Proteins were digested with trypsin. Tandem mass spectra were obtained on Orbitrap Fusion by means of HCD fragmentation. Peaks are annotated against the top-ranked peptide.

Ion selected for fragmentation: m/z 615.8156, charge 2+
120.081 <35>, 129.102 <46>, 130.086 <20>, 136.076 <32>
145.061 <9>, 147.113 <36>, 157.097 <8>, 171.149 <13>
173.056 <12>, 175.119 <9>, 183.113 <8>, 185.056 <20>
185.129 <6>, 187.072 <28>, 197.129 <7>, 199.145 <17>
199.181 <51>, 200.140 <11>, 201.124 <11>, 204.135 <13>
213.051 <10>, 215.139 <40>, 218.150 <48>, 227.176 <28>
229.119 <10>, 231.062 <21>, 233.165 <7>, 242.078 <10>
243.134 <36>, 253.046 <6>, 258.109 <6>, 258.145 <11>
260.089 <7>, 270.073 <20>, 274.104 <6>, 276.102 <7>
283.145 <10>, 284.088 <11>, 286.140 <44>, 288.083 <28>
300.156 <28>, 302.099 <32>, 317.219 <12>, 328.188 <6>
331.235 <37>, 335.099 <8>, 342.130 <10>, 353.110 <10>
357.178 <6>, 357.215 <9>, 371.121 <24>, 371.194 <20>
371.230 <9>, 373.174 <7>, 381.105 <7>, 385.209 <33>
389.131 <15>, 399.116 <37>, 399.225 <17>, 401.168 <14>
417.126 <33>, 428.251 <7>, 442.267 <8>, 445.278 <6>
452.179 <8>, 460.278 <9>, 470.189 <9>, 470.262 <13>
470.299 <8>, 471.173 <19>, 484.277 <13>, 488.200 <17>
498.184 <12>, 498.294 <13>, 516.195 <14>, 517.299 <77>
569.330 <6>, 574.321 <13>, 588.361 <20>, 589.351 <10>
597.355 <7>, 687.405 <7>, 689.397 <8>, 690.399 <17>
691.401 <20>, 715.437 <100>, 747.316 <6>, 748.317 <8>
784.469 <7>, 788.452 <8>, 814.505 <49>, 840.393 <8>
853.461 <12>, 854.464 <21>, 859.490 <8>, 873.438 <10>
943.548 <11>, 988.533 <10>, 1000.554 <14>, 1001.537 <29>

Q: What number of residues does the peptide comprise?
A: 12 residues long.

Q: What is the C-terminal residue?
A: It is lysine (K).

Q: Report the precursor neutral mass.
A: 1229.617 Da. Working: subtract the proton mass 1.00728 from the m/z, then multiply by 2.

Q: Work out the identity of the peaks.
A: [(129.102, "y1-H2O"), (130.086, "y1-NH3"), (147.113, "y1"), (200.140, "y2-H2O"), (201.124, "y2-NH3"), (213.051, "b2-H2O"), (218.150, "y2"), (231.062, "b2"), (260.089, "a3"), (270.073, "b3-H2O"), (284.088, "internal-N[Deamidated]GE-H2O"), (286.140, "internal-GEV"), (288.083, "b3"), (300.156, "internal-GEI"), (302.099, "internal-N[Deamidated]GE"), (328.188, "internal-EVV"), (331.235, "y3"), (371.194, "internal-GEIA"), (385.209, "internal-GEVV"), (389.131, "a4"), (399.116, "b4-H2O"), (399.225, "internal-VGEI"), (401.168, "internal-N[Deamidated]GEV"), (417.126, "b4"), (442.267, "y4-H2O"), (460.278, "y4"), (488.200, "a5"), (498.184, "b5-H2O"), (516.195, "b5"), (517.299, "y5"), (715.437, "y7"), (814.505, "y8"), (943.548, "y9")]

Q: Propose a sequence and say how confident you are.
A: DN[Deamidated]GEVVVGEIAK
Match confidence: 98%
Other candidates: none